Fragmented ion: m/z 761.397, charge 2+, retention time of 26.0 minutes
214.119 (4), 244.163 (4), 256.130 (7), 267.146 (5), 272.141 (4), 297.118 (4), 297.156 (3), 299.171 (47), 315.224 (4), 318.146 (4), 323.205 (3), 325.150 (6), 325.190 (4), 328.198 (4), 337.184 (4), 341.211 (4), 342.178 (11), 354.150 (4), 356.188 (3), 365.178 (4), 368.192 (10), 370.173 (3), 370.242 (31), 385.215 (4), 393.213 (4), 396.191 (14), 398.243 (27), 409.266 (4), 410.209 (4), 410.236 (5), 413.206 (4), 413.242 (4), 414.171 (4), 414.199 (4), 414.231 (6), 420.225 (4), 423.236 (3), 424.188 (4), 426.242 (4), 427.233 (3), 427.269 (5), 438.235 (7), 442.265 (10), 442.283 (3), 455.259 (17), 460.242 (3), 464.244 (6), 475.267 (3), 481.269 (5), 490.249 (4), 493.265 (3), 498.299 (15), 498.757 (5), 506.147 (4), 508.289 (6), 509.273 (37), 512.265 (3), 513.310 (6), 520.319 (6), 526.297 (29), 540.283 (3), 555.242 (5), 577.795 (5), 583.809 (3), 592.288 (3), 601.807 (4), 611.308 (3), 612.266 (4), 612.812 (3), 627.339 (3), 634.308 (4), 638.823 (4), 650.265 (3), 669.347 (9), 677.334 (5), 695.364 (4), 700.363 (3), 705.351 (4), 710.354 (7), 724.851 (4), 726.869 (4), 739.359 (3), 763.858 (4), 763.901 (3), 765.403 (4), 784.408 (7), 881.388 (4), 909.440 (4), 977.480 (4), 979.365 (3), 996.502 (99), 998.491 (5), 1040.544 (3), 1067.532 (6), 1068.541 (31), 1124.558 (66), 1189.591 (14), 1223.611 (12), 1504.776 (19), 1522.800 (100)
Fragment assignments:
| m/z | ion |
|---|---|
| 244.163 | y2 |
| 442.265 | y4 |
| 513.310 | y5 |
| 784.408 | y8 |
| 996.502 | y10 |
| 498.757 | y10++ |
| 1067.532 | y11 |
| 1124.558 | y12 |
| 1223.611 | y13 |
| 669.347 | y14++ |
| 299.171 | b3 |
| 398.243 | b4 |
| 455.259 | b5 |
| 526.297 | b6 |
| 695.364 | y7-H2O |
| 490.249 | y10-NH3++ |
| 438.235 | b5-NH3 |
| 508.289 | b6-H2O |
| 509.273 | b6-NH3 |
| 370.242 | a4 |
| 498.299 | a6 |
| 214.119 | int(NV) |
| 342.178 | int(ANVG) |
| 555.242 | int(PDAEAA) |
Best match: LANVGAPDAEAAPTPK - confident, 99%
Modified residues: none
Elemental formula: C66H108N18O23
Explained intensity: 50%
Bond coverage: 9 of 15
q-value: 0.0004
From protein: ROS/MUCR transcriptional regulator MucR2 (mucR2, A0A0H3C684)
Peptide ends: one end was not made by the enzyme
Residues whose order the peaks leave open: L1-A2, P7-D8, A9-A11, P13-T14, P15-K16

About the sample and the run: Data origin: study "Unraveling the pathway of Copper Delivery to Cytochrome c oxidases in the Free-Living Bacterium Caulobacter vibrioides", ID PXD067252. Species of origin: Caulobacter vibrioides NA1000. Experimental condition: strain: NA1000; material: whole cells. Protein digestion was performed with trypsin. Instrument: timsTOF Pro.